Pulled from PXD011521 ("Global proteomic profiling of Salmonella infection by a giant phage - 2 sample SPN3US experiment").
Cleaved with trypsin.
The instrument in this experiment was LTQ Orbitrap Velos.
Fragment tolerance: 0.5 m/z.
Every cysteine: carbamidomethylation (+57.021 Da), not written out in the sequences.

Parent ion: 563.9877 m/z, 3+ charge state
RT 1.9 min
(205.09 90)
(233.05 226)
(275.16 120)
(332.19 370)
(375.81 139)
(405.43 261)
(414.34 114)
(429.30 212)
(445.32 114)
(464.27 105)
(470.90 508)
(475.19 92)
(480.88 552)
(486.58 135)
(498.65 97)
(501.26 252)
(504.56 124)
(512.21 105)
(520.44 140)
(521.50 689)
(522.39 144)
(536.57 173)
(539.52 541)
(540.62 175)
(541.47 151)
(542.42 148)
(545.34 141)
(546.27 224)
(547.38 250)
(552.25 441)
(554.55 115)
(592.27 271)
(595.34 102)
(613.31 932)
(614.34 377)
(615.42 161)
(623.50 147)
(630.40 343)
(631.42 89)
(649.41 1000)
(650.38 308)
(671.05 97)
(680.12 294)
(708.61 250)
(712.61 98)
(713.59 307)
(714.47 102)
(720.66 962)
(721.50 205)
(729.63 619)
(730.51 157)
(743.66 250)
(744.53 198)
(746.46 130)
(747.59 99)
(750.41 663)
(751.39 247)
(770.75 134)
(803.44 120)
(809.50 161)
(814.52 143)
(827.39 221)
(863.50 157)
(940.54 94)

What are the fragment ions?
275.16 is y3, 332.19 is y4, 445.32 is y5, 592.27 is y6, 649.41 is y7, 750.41 is y8, 375.81 is y8^2, 863.50 is y9, 539.52 is y11^2, 729.63 is y15^2, 233.05 is b2, 613.31 is b6, 827.39 is b8, 414.34 is b8^2, 940.54 is b9, 470.90 is b9^2, 521.50 is b10^2, 623.50 is b12^2, 680.12 is b13^2, 708.61 is b14^2, 595.34 is b6-18, 671.05 is b13-18^2, 205.09 is a2, 614.34 is b6 iso1, 650.38 is y7 iso1, 751.39 is y8 iso1

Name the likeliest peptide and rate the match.
MTPIAVTLLTGFLGAGK, probability 99%